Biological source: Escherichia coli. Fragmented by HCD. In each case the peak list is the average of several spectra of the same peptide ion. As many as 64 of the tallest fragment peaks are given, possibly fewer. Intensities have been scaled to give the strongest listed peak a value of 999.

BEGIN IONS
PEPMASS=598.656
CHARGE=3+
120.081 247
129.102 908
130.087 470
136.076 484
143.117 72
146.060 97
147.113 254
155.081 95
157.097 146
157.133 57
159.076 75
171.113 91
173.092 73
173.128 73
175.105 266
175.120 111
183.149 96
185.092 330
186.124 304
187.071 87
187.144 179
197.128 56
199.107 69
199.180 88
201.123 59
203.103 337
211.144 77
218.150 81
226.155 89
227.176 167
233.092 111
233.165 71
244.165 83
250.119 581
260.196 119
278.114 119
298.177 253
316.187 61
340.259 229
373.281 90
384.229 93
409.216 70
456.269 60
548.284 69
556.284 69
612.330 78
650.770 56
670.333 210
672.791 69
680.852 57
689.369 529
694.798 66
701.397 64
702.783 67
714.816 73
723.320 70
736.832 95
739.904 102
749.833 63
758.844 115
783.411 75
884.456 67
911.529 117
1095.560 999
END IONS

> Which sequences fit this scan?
{"TTLTPGKPNTLNFYAR": "99%"}

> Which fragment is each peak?
Imm-F 120.081, Imm-Y 136.076, int. PG 155.081, int. TP-CO 171.113, a2 175.105, y1 175.120, b2-H2O 185.092, int. GK 186.124, int. TP 199.107, b2 203.103, int. KP 226.155, b3-H2O 298.177, b3 316.187, int. TPGK 384.229, y3 409.216, y9(2+) 548.284, y4 556.284, y10(2+) 612.330, y5 670.333, y12-NH3(2+) 680.852, y12(2+) 689.369, y13(2+) 739.904, y6 783.411, y7 884.456, y9 1095.560

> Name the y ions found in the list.
y1, y3, y4, y5, y6, y7, y9, y10, y12 and y13.

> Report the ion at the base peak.
The peak at m/z 1095.560 belongs to y9, i.e. the last 9 residues (PNTLNFYAR), charge 1+.